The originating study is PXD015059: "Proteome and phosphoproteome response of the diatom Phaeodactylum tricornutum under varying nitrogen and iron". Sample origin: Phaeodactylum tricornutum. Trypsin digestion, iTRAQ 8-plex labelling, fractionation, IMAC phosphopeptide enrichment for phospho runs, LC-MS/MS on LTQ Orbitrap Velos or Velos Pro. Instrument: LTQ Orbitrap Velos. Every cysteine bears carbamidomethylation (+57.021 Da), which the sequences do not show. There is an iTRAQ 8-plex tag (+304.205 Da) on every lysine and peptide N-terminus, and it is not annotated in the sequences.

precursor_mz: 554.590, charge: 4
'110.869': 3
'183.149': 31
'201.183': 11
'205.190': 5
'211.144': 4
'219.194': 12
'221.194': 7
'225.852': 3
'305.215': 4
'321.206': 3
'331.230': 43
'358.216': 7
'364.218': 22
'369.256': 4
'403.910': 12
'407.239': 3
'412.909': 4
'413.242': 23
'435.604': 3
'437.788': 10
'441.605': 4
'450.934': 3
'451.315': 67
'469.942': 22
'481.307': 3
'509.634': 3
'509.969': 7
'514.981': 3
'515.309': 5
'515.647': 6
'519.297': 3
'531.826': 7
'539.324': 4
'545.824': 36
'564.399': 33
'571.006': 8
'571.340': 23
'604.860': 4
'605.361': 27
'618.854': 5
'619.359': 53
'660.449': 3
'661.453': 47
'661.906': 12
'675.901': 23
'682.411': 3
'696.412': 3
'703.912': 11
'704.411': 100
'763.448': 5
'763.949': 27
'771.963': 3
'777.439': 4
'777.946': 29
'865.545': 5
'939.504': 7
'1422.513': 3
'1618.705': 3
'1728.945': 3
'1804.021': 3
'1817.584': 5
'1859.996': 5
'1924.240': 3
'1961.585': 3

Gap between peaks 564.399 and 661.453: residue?
A gap of 97.054 fits proline (P), residue mass 97.053.

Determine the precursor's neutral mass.
Applying (m/z − 1.00728) × 4 yields 2214.331 Da.

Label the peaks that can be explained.
b7²⁺ (704.411) | y1 (451.315) | b5²⁺ (619.359) | y3 (661.453) | y3²⁺ (331.230) | b4²⁺ (545.824) | y2 (564.399) | internal PI-CO (183.149) | b8²⁺ (777.946) | b5³⁺ (413.242) | b6²⁺ (675.901) | b4³⁺ (364.218) | b7³⁺ (469.942) | b2²⁺ (437.788) | internal FPI (358.216) | y5 (865.545) | b1²⁺ (369.256) | internal PI (211.144) | tag ion (305.215) | b3³⁺ (321.206) | b3²⁺ (481.307) | b6³⁺ (450.934)

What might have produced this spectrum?
KHSEFIGFPIK
Confidence: 99%
Lower-ranked matches: none in contention

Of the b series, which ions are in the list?
b1, b2, b3, b4, b5, b6, b7 and b8.